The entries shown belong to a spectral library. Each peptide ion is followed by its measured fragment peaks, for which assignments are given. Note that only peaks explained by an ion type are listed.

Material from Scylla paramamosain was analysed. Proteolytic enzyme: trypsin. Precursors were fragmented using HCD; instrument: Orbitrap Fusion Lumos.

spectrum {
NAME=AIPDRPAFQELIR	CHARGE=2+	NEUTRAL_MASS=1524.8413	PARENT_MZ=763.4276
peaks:
101.071  9.21% <immonium Q>
112.087  23.17% <immonium R-17>
120.081  25.44% <immonium F>
141.102  13.62% <int(PA-28)>
157.134  100.00% <a2>
158.093  20.48% <y1-17>
169.097  30.52% <int(PA)>
175.119  97.22% <y1>
185.092  18.63% <int(PD-28)>
213.087  29.03% <int(PD)>
230.114  17.79% <int(QE-28)>
258.109  15.30% <int(QE)>
271.177  16.27% <y2-17>
276.134  19.29% <int(FQ)>
288.203  11.32% <y2>
316.166  20.78% <int(PAF)>
369.188  30.47% <int(PDR)>
371.193  10.34% <int(QEL)>
401.287  21.79% <y3>
405.177  14.10% <int(FQE)>
444.224  22.12% <int(PAFQ)>
553.309  8.50% <b5>
556.814  11.74% <y9-17(2+)>
565.328  13.62% <y9(2+)>
573.267  26.61% <int(PAFQE)>
658.391  10.16% <y5>
684.346  26.61% <int(PDRPAF)>
686.351  11.09% <int(PAFQEL)>
805.456  20.96% <y6>
876.494  22.62% <y7>
956.522  8.65% <y8-17>
973.547  96.92% <y8>
1097.573  43.33% <a10>
1112.622  19.47% <y9-17>
1125.569  27.44% <b10>
1227.648  17.77% <y10-17>
1324.700  14.58% <y11-17>
}
Probability correct: 99%